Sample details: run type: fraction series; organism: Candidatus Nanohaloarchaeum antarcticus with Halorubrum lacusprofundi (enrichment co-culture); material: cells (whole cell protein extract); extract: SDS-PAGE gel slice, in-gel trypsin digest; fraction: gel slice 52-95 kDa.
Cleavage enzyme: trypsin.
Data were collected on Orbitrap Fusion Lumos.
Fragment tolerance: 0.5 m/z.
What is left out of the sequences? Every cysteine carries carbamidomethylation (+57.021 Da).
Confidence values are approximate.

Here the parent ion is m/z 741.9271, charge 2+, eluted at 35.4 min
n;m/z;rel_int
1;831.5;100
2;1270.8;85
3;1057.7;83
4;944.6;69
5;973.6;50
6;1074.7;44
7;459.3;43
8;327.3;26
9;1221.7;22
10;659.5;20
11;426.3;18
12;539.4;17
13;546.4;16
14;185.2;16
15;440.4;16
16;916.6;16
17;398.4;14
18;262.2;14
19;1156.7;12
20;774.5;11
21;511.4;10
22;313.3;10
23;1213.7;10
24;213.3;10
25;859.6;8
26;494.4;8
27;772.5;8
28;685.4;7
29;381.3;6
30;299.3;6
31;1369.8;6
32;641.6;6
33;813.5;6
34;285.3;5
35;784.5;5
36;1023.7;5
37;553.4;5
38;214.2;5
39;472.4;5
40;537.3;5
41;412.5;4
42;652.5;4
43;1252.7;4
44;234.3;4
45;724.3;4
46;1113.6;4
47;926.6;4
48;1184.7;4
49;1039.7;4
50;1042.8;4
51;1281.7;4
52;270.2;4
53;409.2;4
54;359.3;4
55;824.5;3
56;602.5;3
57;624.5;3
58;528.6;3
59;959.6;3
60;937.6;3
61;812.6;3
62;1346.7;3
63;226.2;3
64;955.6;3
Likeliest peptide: IVGGVLIGDLSPQSK (confident, 99%)
Modifications: none | Molecular formula: C66H115N17O21 | Calculated monoisotopic mass: 1481.8453 Da | Error: -3.8 ppm | Matched intensity: 70% | Backbone bonds with an ion: 12 of 14 | Precursor neutral mass: 1481.840 Da
Annotated peaks: 831.5 (y8) | 1270.8 (y13) | 1057.7 (y10) | 944.6 (y9) | 459.3 (y4) | 327.3 (b4) | 1221.7 (a13) | 659.5 (y6) | 426.3 (b5) | 539.4 (b6) | 546.4 (y5) | 185.2 (a2) | 398.4 (a5) | 1156.7 (y11) | 774.5 (y7) | 511.4 (a6) | 1213.7 (y12) | 213.3 (b2) | 685.4 (y14 2+) | 299.3 (a4) | 1369.8 (y14) | 813.5 (y8-H2O) | 652.5 (b7) | 1252.7 (y13-H2O) | 234.3 (y2) | 926.6 (y9-H2O) | 1039.7 (y10-H2O) | 270.2 (b3) | 824.5 (b9) | 624.5 (a7) | 937.6 (b10)